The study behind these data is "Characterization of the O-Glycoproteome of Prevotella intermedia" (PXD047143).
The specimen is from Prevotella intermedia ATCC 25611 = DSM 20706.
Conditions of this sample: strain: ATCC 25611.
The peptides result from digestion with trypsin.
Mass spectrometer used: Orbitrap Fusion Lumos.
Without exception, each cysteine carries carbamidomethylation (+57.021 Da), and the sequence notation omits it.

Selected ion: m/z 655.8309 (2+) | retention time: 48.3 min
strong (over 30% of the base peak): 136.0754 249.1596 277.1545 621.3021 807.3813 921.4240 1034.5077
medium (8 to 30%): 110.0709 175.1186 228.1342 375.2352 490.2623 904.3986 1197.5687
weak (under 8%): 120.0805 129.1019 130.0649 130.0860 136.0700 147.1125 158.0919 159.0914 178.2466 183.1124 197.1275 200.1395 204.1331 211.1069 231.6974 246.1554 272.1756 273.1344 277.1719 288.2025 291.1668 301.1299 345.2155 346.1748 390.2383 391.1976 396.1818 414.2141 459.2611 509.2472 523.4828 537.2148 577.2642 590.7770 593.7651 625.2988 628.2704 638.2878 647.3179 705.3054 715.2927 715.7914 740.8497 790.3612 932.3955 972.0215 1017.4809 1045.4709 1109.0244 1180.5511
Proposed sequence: IYINWMDSIR (confident, 99%)
Calculated mass: 1309.6489 Da
Bond coverage: 9 of 9
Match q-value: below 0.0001
Order not shown by the fragments: none
Interpreted peaks:
ion	m/z
immonium Y	136.0754
y1-17	158.0919
immonium W	159.0914
y1	175.1186
int(IN-28)	200.1395
int(IN)	228.1342
a2	249.1596
int(NW-28)	273.1344
b2	277.1545
y2	288.2025
int(NW)	301.1299
y3	375.2352
b3	390.2383
int(YIN)	391.1976
int(INW)	414.2141
y4	490.2623
y8-17^2+	509.2472
y9-17^2+	590.7770
y5	621.3021
prec-17^2+	647.3179
y6-17	790.3612
y6	807.3813
y7-17	904.3986
y7	921.4240
y8-17	1017.4809
y8	1034.5077
y9-17	1180.5511
y9	1197.5687